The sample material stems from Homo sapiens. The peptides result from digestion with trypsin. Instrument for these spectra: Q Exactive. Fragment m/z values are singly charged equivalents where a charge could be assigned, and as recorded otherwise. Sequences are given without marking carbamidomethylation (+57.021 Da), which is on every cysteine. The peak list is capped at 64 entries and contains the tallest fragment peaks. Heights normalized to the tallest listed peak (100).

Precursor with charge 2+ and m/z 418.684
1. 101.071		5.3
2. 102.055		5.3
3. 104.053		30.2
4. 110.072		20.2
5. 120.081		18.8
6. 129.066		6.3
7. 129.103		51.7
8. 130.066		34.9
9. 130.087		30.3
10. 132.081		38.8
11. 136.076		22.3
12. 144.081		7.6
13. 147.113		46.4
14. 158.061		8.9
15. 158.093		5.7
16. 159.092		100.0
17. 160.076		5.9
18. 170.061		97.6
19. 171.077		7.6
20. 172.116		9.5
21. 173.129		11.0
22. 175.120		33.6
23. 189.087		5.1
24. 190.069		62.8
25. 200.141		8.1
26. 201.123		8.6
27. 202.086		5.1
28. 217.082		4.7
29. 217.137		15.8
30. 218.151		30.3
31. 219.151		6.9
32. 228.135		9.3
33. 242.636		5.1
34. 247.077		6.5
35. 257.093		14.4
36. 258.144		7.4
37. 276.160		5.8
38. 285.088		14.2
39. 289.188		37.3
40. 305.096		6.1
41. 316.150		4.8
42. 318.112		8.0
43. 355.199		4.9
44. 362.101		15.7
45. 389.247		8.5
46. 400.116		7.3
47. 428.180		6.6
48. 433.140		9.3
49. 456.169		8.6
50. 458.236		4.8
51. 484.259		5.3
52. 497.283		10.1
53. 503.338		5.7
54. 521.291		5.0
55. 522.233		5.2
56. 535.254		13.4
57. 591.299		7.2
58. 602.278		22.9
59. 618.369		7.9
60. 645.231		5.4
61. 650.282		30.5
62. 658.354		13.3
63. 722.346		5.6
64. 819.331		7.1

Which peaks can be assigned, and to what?
159.092: Imm-W
129.103: y1-H2O+
147.113: y1+
289.188: y3+
650.282: y6+
218.151: y2+
130.087: y1-NH3+
104.053: Imm-M
362.101: int DDM
535.254: y5+
433.140: int DDMA
201.123: y2-NH3+
200.141: y2-H2O+
318.112: int DMA

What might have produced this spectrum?
WDDMAAK (confidence 99%)

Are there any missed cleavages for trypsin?
No.

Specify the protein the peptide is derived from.
Nucleosome-remodeling factor subunit BPTF (BPTF, Q12830), residues 1919 to 1925.